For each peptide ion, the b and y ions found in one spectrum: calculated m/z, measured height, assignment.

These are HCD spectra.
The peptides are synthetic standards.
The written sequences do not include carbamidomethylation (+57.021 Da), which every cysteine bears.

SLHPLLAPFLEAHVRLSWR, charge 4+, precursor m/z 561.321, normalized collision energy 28
175.119 3 y1
201.123 4 b2
318.519 1 y7+++
331.205 2 b6++
338.182 19 b3
359.211 1 y5++
366.724 7 b7++
408.746 1 y6++
415.250 10 b8++
422.907 6 y10+++
448.230 1 y3
471.930 1 y11+++
477.275 4 y7++
488.784 1 b9++
504.281 100 y12+++
512.794 15 y8++
527.960 7 y13+++
548.319 11 b5
561.314 51 y4
561.323 51 b15+++
577.315 46 y9++
633.857 70 y10++
635.700 11 y16+++
661.403 24 b6
681.386 3 y17+++
707.391 52 y11++
732.440 55 b7
755.917 81 y12++
791.436 8 y13++
847.978 7 y14++
904.520 3 y15++
976.561 8 b9

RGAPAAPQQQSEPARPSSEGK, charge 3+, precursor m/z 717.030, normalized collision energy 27
147.113 8 y1
204.134 49 y2
285.167 6 b3
439.236 20 b9++
453.257 7 b5
464.746 45 y9++
503.265 16 b10++
524.294 100 b6
529.267 10 y10++
546.781 12 b11++
604.294 9 y6
636.813 11 y12++
700.842 15 y13++
749.405 26 b8
773.398 25 b15++
813.398 24 y15++
865.440 8 b17++
877.464 15 b9
928.485 61 y9
973.477 72 b19++
1001.988 10 b20++
1057.527 9 y10
1144.559 29 y11
1221.597 13 b12
1272.618 10 y12

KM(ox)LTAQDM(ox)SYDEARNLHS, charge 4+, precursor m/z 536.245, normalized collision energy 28
106.050 15 y1
195.114 1 b3++
233.130 1 y6+++
243.109 12 y2
245.638 2 b4++
276.138 5 b2
281.157 2 b5++
345.186 8 b6++
349.191 14 y6++
389.222 11 b3
397.851 1 y10+++
402.700 13 b7++
413.712 7 y7++
446.863 12 y11+++
471.225 23 y8++
476.217 7 b8++
485.205 15 y12+++
490.269 25 b4
527.891 9 y13+++
551.570 3 y14+++
552.757 43 y9++
561.307 52 b5
585.253 3 y15+++
596.263 100 b15+++
596.273 100 y10++
669.791 32 y11++
689.365 14 b6
697.374 2 y6
727.304 65 y12++
791.334 7 y13++
804.392 12 b7
826.417 3 y7
941.444 3 y8